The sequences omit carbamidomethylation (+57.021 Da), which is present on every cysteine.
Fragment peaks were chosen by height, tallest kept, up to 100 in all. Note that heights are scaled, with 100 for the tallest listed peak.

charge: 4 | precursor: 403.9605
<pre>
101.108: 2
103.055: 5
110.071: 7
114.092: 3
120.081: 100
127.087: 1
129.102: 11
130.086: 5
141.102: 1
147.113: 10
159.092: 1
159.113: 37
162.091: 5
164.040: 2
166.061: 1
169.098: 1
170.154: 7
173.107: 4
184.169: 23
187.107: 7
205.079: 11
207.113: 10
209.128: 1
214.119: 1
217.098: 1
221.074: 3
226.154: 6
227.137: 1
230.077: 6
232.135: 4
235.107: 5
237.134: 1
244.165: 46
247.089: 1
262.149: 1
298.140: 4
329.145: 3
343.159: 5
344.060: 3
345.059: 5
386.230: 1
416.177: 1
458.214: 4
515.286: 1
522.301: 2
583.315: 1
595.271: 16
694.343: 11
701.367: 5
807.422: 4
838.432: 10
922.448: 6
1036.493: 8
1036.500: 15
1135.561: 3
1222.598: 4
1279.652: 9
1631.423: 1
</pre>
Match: FSVNDLVHWRDPK, 0.99
PTMs: none
Chemical formula: C74H109N21O20
Monoisotopic mass: 1611.8158 Da
Explained intensity: 68%
Bond coverage: 7 of 12
Source protein: Reticulon (rtn3, Q7ZUD6)
Neutral mass: 1611.813 Da
Fragment annotation:
101.108	imm(K)
110.071	imm(H)
120.081	imm(F)
129.102	y1-H2O
130.086	y1-NH3
147.113	y1
159.092	imm(W)
159.113	internal SV-CO
169.098	internal SV-H2O
187.107	internal SV
207.113	a2
214.119	internal VN
217.098	b2-H2O
226.154	y2-H2O
227.137	y2-NH3
230.077	internal ND
235.107	b2
237.134	internal VH
244.165	y2
329.145	internal VND
343.159	internal NDL
416.177	internal SVND
458.214	internal WRD
583.315	y9²⁺
595.271	internal HWRD
701.367	y5
838.432	y6
1279.652	y10

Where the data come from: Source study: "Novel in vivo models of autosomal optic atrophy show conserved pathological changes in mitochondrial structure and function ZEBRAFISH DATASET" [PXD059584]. The analysed material came from Danio rerio. Recorded for this sample: material: larval heads. The proteins underwent trypsin digestion. Spectrometer: Q Exactive. The peak lists were processed by MaxQuant, which moves fragments of known charge to their 1+ m/z.